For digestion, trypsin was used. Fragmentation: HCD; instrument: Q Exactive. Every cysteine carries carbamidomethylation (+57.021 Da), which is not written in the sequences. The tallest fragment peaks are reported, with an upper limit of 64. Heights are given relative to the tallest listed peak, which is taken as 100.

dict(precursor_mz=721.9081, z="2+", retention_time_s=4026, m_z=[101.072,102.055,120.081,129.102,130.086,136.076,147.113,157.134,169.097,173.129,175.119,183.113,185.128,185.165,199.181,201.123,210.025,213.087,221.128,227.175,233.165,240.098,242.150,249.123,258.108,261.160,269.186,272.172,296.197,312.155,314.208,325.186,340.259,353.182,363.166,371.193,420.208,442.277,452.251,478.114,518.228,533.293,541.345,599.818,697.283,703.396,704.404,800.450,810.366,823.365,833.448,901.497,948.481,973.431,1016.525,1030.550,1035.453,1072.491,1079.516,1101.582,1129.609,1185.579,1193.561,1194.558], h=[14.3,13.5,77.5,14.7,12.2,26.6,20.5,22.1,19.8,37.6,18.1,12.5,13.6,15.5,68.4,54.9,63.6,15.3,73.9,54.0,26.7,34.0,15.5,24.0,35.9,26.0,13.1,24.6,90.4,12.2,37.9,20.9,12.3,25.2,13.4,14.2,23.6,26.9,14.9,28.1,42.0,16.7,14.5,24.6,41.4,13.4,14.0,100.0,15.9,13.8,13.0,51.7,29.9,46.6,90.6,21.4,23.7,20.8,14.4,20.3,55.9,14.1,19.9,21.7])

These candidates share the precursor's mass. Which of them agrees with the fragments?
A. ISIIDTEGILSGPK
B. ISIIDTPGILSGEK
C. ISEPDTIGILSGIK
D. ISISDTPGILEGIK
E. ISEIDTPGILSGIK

B. How many b and y ions does each candidate match? 7 for A, 10 for B, 2 for C, 4 for D and 2 for E.

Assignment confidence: 99%
Ion assignments: 147.113: y1, 420.208: y4, 533.293: y5, 703.396: y7, 800.450: y8, 901.497: y9, 1016.525: y10, 1129.609: y11, 201.123: b2, 314.208: b3, 129.102: y1-H2O, 130.086: y1-NH3, 183.113: b2-H2O, 296.197: b3-H2O, 173.129: a2, 102.055: imm. E